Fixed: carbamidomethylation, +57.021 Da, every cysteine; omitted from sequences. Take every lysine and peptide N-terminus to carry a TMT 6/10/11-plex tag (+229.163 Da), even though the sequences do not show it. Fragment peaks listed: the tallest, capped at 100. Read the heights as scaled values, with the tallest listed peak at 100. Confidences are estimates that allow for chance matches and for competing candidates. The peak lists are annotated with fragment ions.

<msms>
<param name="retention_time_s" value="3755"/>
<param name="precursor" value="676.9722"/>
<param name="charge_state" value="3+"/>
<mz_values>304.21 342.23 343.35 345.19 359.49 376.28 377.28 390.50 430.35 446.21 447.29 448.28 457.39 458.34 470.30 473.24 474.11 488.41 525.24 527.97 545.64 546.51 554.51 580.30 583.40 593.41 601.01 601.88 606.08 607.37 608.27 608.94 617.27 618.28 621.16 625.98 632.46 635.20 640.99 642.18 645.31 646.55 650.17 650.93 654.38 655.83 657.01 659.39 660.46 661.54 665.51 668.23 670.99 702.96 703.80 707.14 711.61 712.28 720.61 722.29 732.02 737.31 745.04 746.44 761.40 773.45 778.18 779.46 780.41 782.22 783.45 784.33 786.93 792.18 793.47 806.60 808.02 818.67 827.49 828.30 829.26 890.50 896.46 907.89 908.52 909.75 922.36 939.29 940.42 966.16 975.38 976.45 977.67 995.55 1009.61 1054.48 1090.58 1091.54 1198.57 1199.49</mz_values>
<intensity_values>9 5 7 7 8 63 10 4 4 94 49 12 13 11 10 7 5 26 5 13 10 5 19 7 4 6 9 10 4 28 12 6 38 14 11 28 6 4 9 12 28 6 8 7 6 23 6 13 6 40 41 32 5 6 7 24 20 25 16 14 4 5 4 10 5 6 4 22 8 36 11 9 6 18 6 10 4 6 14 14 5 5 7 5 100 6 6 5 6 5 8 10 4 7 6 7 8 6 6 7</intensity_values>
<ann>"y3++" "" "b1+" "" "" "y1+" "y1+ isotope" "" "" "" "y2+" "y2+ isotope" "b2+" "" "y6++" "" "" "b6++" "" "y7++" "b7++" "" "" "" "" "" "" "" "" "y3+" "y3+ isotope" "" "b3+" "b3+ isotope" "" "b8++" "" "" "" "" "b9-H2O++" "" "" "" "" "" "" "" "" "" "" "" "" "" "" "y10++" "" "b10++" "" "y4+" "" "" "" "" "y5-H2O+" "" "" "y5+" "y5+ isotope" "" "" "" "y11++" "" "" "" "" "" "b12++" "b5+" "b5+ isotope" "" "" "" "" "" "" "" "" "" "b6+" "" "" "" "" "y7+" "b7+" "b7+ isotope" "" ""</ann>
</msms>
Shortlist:
1. INCPNM[+15.9949]DCGDCAK [99%]
Modifications: oxidation on M6
Molecular formula: C74[13C]8H135N21[15N]2O28S4
Matched intensity: 39%
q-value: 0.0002
From protein: ADP-ribosylation factor 1 (PAPYR_8108, A0ABQ8UBF6)
Residues: 134-146
Taxon: Paratrimastix pyriformis
Neutral mass: 2027.895 Da
Order taken from the database: P4-N5

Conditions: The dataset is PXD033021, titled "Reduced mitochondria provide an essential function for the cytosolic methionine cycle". Taxonomy: Paratrimastix pyriformis. Sample conditions: material: cells; tmt channels: differential centrifugation subcellular fractions (LOPIT). enzyme=trypsin. The measurements used Orbitrap Fusion as the mass spectrometer and CID for fragmentation. Fragment m/z values are accurate only to about 0.5.